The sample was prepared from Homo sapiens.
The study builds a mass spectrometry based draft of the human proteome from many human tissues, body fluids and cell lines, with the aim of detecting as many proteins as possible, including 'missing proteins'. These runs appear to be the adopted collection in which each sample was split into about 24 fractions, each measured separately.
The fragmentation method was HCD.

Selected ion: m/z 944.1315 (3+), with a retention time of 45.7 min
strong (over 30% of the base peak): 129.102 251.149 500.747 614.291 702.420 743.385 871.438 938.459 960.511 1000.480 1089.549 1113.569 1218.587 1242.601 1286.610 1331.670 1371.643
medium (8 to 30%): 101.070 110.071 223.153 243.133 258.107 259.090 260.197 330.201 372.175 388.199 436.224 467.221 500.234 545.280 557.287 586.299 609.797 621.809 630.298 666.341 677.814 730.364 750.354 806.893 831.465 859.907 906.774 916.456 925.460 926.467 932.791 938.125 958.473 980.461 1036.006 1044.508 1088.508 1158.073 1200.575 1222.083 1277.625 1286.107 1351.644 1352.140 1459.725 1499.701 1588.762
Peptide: KMQQNIQELEEQLEEEESARQKL
Confidence in the match: very high
Calculated mass: 2829.3815 Da; Explained intensity: 76%; Backbone bonds with an ion: 18 of 22; Protein: Myosin-9 (MYH9, P35579); Position in protein: 940-962
Fragment annotation: 260.197 -> y2, 702.420 -> y6, 831.465 -> y7, 960.511 -> y8, 1089.549 -> y9, 545.280 -> y9(2+), 1218.587 -> y10, 609.797 -> y10(2+), 1331.670 -> y11, 666.341 -> y11(2+), 1459.725 -> y12, 730.364 -> y12(2+), 1588.762 -> y13, 980.461 -> y16(2+), 1044.508 -> y17(2+), 1158.073 -> y19(2+), 1351.644 -> y22(2+), 388.199 -> b3, 630.298 -> b5, 743.385 -> b6, 871.438 -> b7, 436.224 -> b7(2+), 1000.480 -> b8, 500.747 -> b8(2+), 1113.569 -> b9, 557.287 -> b9(2+), 1242.601 -> b10, 621.809 -> b10(2+), 1371.643 -> b11, 1499.701 -> b12, 750.354 -> b12(2+), 806.893 -> b13(2+), 1222.083 -> b20(2+), 1286.107 -> b21(2+), 1200.575 -> y10-H2O, 1036.006 -> y17-NH3(2+), 1277.625 -> y21-NH3(2+), 677.814 -> b11-NH3(2+), 938.125 -> p-H2O(3+), 938.459 -> p-NH3(3+), 243.133 -> int. EL, 258.107 -> int. QE, 259.090 -> int. EE, 372.175 -> int. ELE, 500.234 -> int. QELE, 101.070 -> Imm-Q, 1286.610 -> b21(2+)+i, 1352.140 -> y22(2+)+i